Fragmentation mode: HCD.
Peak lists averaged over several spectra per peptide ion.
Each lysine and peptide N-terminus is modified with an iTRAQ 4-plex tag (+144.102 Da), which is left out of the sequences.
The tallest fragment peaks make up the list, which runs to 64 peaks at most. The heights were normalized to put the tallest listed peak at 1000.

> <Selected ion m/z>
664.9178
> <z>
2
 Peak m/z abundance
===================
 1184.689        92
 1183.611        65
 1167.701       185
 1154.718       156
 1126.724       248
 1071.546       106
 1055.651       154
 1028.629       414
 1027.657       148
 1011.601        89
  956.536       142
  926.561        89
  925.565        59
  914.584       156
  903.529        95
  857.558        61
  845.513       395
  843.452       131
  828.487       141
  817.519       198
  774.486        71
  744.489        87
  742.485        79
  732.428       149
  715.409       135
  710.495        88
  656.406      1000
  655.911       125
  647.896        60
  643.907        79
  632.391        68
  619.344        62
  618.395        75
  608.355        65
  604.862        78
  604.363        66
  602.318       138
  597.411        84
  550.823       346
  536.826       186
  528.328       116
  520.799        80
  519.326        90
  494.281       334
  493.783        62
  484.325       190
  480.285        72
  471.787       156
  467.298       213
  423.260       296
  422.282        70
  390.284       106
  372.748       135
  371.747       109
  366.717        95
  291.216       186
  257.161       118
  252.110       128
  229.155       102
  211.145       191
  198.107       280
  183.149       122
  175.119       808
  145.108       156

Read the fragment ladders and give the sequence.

The precursor m/z of 664.9178 at charge 2+ translates to a neutral mass of 1327.821 Da.

y ladder, starting at 19.018 for water plus a proton, read from the C-terminus:
y1 175.119: +156.101 = R
y(n) 484.325: +309.206 = an open gap
y(n) 597.411: +113.086 = L/I
y(n) 710.495: +113.084 = L/I
y(n) 857.558: +147.063 = F
y(n) 914.584: +57.026 = G
y(n) 1028.629: +114.045 = N
Remainder from the last y ion to MH+: 300.20 = R with the terminal +144.10

Reading the b ions from the N-terminus, with a proton (1.007) as the start:
b(n) 619.344: +618.337 = an open gap
b(n) 732.428: +113.084 = L/I
b(n) 845.513: +113.085 = L/I
b(n) 1055.651: +210.138 = a gap consistent with L/I + P
b(n) 1154.718: +99.067 = V
Gap from the last b ion to MH+ - H2O: 156.10 = R

Result: RNGFLL[210.138 Da]VR, incomplete where a mass is shown. Mass does not tell L from I, so L stands for either.

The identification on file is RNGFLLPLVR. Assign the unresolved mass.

Gap 210.138 -> PL (210.137)
Whole peptide: calculated 1327.821 Da, measured 1327.821.

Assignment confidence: 99%
What each peak is: y1 175.119 | y4 484.325 | y5 597.411 | y6 710.495 | y7 857.558 | y8 914.584 | y9 1028.629 | b4 619.344 | b5 732.428 | b5++ 366.717 | b6 845.513 | b6++ 423.260 | b7++ 471.787 | b8 1055.651 | b8++ 528.328 | b9 1154.718 | y2-NH3 257.161 | y4-NH3 467.298 | y9-NH3 1011.601 | b4-NH3 602.318 | b6-NH3 828.487 | b8-H2O++ 519.326 | a6 817.519 | a8 1027.657 | a9 1126.724 | parent-H2O++ 655.911 | parent-NH3++ 656.406 | int LP-CO 183.149 | int LP 211.145 | intact tag 145.108